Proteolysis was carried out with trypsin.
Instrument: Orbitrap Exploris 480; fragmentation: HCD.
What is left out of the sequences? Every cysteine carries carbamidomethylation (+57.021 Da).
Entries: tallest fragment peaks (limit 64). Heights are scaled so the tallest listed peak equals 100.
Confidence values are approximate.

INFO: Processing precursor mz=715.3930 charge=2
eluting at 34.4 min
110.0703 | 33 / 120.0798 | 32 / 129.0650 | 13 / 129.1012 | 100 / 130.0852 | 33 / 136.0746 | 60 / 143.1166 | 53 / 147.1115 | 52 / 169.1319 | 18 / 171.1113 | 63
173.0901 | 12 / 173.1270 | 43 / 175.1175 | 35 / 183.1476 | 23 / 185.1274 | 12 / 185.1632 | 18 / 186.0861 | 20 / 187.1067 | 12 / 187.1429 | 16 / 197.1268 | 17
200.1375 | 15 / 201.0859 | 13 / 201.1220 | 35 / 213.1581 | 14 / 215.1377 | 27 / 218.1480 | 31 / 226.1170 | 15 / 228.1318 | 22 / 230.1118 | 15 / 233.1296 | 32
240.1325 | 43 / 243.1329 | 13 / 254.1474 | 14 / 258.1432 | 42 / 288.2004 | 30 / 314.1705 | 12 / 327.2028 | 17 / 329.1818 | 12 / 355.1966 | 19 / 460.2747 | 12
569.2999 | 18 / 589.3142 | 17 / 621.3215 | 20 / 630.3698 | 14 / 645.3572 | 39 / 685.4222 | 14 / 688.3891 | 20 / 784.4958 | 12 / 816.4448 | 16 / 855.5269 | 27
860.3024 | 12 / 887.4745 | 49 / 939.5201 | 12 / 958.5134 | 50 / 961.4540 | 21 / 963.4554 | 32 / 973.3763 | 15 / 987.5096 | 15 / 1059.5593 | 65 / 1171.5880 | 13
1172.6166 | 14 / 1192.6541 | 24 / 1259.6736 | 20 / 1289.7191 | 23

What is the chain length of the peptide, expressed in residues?
The peptide is 14 residues long.

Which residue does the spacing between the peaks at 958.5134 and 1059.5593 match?
Measured gap 101.0459 versus residue mass 101.0477: a match to threonine (T).

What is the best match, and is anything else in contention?
VASLTAAQVEEIAK
Confidence: fairly high, 90%

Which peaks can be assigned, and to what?
147.1115 [y1], 218.1480 [y2], 460.2747 [y4], 589.3142 [y5], 816.4448 [y7], 887.4745 [y8], 958.5134 [y9], 1059.5593 [y10], 1259.6736 [y12], 171.1113 [b2], 258.1432 [b3], 129.1012 [y1-H2O], 130.0852 [y1-NH3], 200.1375 [y2-H2O], 201.1220 [y2-NH3], 240.1325 [b3-H2O], 143.1166 [a2], 314.1705 [int(EIA)]
Another precursor seems to contribute: KTLLTQVAPPGVTAHVVDVAK, 3+, precursor 715.42. Ions: 685.4222 [b6], 855.5269 [b8], 939.5201 [y9], 1192.6541 [y12], 1289.7191 [y13]